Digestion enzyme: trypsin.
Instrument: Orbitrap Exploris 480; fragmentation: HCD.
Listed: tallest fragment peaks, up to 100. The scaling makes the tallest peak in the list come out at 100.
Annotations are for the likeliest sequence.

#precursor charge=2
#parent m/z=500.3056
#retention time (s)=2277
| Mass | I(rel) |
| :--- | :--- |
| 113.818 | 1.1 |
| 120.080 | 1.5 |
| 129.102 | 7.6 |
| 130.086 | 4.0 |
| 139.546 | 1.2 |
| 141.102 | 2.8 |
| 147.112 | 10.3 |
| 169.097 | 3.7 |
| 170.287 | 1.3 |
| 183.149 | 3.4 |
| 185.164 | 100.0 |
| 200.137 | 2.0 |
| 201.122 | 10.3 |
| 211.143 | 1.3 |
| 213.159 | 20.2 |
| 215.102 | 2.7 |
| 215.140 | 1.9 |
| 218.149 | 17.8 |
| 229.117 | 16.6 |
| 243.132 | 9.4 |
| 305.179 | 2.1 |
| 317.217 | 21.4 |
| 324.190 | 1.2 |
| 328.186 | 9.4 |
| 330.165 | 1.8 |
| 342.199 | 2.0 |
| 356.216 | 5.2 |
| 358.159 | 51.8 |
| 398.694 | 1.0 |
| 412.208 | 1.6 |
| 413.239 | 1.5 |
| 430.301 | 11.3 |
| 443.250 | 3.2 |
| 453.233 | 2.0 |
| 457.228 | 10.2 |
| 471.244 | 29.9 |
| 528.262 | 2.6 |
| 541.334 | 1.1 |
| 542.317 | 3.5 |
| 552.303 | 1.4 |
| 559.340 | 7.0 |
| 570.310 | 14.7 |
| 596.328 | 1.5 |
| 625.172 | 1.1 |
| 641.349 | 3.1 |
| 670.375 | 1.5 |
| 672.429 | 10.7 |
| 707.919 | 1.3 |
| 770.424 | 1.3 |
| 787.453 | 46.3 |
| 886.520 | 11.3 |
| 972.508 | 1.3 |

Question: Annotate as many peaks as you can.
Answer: 147.112 -> y1 +K | 218.149 -> y2 +A | 317.217 -> y3 +V | 430.301 -> y4 +I | 559.340 -> y5 +E | 672.429 -> y6 +L | 787.453 -> y7 +D | 886.520 -> y8 +V | 213.159 -> b2 +LV | 328.186 -> b3 +D | 570.310 -> b5 +LE | 129.102 -> y1-H2O | 130.086 -> y1-NH3 | 200.137 -> y2-H2O | 201.122 -> y2-NH3 | 541.334 -> y5-H2O | 542.317 -> y5-NH3 | 770.424 -> y7-NH3 | 552.303 -> b5-H2O | 185.164 -> a2 | 215.102 -> VD internal | 215.140 -> LE-CO internal | 229.117 -> DL internal | 243.132 -> LE internal | 324.190 -> EIV-H2O internal | 342.199 -> EIV internal | 356.216 -> LEI internal | 358.159 -> DLE internal | 413.239 -> EIVA internal | 457.228 -> VDLE internal | 471.244 -> DLEI internal

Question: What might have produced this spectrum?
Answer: LVDLEIVAK, probability 99%

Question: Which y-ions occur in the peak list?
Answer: y1, y2, y3, y4, y5, y6, y7 and y8.

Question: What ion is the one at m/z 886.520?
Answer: The peak at m/z 886.520 comes from y8, that is, the last 8 residues (VDLEIVAK), charge 1+.

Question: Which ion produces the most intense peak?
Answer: The signal at m/z 185.164 corresponds to a2, namely the first 2 residues (LV), charge 1+, minus CO.